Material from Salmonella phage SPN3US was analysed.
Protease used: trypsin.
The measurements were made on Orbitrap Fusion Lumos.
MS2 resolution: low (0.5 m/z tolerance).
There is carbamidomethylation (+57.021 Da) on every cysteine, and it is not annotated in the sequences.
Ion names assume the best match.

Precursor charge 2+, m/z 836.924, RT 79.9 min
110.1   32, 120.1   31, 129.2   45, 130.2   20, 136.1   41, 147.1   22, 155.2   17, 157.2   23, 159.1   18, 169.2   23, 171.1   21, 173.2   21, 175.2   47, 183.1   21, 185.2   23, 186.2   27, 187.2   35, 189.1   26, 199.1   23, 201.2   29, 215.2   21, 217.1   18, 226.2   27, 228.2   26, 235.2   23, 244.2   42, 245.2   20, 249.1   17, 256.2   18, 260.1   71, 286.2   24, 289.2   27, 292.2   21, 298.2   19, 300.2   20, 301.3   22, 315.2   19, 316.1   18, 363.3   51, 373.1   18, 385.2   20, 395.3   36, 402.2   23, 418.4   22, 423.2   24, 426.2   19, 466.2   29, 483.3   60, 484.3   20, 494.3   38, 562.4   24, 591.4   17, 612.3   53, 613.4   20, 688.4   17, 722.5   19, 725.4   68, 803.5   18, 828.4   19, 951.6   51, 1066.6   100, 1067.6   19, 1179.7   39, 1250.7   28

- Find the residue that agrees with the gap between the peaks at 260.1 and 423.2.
  The gap amounts to 163.1; the matching residue is tyrosine (Y) at residue mass 163.1.

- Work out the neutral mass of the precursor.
  Computed: 1671.833 Da. Method: (m/z − 1.00728) × 2.

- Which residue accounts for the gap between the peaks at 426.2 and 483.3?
  They sit 57.1 apart, and that matches glycine (G) (residue mass 57.0).

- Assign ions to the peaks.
  175.2 [y1] | 289.2 [y3] | 426.2 [y4] | 483.3 [y5] | 612.3 [y6] | 725.4 [y7] | 951.6 [y9] | 1066.6 [y10] | 1179.7 [y11] | 1250.7 [y12] | 189.1 [b2] | 260.1 [b3] | 423.2 [b4] | 494.3 [b5] | 722.5 [b7] | 157.2 [y1-H2O] | 215.2 [y2-NH3] | 171.1 [b2-H2O] | 395.3 [a4] | 110.1 [immonium H] | 136.1 [immonium Y] | 484.3 [y5 M+1] | 613.4 [y6 M+1] | 1067.6 [y10 M+1]

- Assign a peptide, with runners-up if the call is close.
  MGAYAIDLLLEGHGGR, confident, 99%

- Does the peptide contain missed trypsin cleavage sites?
  Count: 0.

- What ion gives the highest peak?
  m/z 1066.6 is assigned as y10, that is, the last 10 residues (DLLLEGHGGR), charge 1+.

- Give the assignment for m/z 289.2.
  m/z 289.2 is assigned as y3, that is, the last 3 residues (GGR), charge 1+.

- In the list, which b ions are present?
  b2, b3, b4, b5 and b7.